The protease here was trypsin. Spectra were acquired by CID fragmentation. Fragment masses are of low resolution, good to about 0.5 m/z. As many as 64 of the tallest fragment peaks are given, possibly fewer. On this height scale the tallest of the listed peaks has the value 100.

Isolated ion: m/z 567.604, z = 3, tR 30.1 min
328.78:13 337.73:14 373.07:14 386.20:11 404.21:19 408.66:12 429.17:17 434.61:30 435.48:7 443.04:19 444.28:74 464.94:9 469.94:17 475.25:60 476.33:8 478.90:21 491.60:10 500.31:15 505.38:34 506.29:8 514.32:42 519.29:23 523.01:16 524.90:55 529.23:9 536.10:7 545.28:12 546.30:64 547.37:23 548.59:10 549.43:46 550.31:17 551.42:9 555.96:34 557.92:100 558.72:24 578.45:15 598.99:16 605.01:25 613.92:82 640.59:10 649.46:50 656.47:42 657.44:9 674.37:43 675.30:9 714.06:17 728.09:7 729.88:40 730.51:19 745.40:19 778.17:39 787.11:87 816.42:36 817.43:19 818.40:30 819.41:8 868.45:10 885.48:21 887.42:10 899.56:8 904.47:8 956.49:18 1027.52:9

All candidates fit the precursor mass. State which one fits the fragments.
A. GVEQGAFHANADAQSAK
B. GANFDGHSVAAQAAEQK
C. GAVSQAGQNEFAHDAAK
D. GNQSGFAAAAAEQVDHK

B, namely GANFDGHSVAAQAAEQK. The number of matched b and y ions is 3 for A, 25 for B, 7 for C and 4 for D.

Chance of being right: 99%
Ions assigned:
m/z 337.73: y6++
m/z 386.20: y3-H2O
m/z 404.21: y3
m/z 408.66: y8++
m/z 475.25: y4
m/z 476.33: y4 iso1
m/z 478.90: b10++
m/z 505.38: b11-H2O++ or b5
m/z 514.32: b11++
m/z 524.90: y15+++
m/z 529.23: y5-NH3
m/z 546.30: y5
m/z 547.37: y5 iso1
m/z 578.45: b12++
m/z 598.99: y12++
m/z 613.92: b13++
m/z 649.46: b14++
m/z 656.47: y13++
m/z 674.37: y6
m/z 675.30: y6 iso1
m/z 714.06: b15++
m/z 729.88: y14++
m/z 745.40: y7
m/z 778.17: b16++
m/z 787.11: y15++
m/z 816.42: y8
m/z 817.43: y8 iso1
m/z 885.48: b9
m/z 956.49: b10
m/z 1027.52: b11